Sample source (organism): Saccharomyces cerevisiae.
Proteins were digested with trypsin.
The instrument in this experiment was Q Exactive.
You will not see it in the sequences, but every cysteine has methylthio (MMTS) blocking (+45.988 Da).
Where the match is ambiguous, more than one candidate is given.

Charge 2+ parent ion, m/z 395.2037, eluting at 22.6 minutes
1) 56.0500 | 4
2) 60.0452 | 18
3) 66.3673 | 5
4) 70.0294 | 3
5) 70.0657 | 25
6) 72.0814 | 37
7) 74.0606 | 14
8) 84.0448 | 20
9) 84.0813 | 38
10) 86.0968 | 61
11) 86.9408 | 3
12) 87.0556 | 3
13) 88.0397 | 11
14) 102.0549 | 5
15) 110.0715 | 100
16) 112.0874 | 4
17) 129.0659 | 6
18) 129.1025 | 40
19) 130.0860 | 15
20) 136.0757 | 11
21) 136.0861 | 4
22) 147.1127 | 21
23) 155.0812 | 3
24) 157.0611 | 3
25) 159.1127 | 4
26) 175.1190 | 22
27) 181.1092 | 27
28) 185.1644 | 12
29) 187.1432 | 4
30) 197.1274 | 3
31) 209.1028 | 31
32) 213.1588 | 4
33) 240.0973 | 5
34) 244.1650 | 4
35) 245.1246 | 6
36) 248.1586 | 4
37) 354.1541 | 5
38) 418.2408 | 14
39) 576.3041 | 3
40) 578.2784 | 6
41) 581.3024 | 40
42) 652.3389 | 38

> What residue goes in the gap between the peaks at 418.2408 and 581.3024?
Peak-to-peak difference 163.0616; matches tyrosine (Y), residue mass 163.0633.

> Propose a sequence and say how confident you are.
HAYGVSR
How sure: 98%

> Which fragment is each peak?
imm(H): 110.07
y5: 581.30
y6: 652.34
imm(V): 72.08
b2: 209.10
a2: 181.11
y1: 175.12
imm(S): 60.05
y4: 418.24
imm(Y): 136.08
y2-NH3: 245.12
b3-H2O: 354.15
imm(R-NH3): 112.09